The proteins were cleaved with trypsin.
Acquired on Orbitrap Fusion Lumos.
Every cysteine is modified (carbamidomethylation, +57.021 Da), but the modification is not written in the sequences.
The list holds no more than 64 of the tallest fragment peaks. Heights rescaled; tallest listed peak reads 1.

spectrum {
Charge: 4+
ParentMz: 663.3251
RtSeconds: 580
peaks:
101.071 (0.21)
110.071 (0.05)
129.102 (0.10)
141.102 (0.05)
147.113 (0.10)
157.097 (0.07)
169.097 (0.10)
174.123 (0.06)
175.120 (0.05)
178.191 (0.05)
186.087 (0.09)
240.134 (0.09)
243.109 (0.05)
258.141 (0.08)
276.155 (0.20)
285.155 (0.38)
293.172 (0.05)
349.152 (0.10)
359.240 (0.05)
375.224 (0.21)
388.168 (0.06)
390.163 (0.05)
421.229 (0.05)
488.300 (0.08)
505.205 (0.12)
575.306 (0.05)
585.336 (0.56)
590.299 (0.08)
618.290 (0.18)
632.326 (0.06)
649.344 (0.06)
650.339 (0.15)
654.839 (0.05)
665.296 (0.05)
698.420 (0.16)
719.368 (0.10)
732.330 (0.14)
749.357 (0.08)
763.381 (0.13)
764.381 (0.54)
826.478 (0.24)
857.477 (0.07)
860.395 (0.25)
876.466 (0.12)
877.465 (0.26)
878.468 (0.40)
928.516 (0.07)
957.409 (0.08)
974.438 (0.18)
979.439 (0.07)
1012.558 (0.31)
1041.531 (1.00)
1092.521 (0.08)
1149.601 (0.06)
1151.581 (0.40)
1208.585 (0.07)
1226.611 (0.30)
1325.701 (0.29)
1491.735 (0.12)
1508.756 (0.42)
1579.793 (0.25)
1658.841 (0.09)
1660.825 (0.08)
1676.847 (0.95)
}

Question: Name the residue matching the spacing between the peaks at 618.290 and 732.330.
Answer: Here the gap is 114.040, a match for asparagine (N) with its residue mass of 114.043.

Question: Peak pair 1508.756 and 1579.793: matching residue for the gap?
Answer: That is a gap of 71.037, so it matches alanine (A) (residue mass 71.037).

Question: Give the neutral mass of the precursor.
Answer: Evaluating 4 × (m/z − 1.00728) gives 2649.271 Da.

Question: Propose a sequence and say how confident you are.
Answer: KSECINQNPAASSNHWQIPELAR - very strong, 99%

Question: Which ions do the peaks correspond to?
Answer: y15 1676.847; y5 585.336; y13 1508.756; y8 1012.558; b7 860.395; y14 1579.793; y7 826.478; imm. Q 101.071; b5 618.290; b8 974.438; y6 698.420; b6 732.330; y13-NH3 1491.735; b4 505.205; int PA 169.097; y12^2 719.368; y15-H2O 1658.841; int PAA 240.134; a5 590.299; b8-NH3 957.409; y9 1149.601; y10^2 632.326; imm. H 110.071; int PA-CO 141.102; y9^2 575.306; int NQ 243.109; y1 175.120; y3 359.240; y5^2 293.172

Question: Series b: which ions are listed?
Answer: b4, b5, b6, b7 and b8.

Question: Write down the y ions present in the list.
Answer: y1, y3, y5, y6, y7, y8, y9, y10, y12, y13, y14 and y15.

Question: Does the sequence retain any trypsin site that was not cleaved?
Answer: 1 in total, after K1.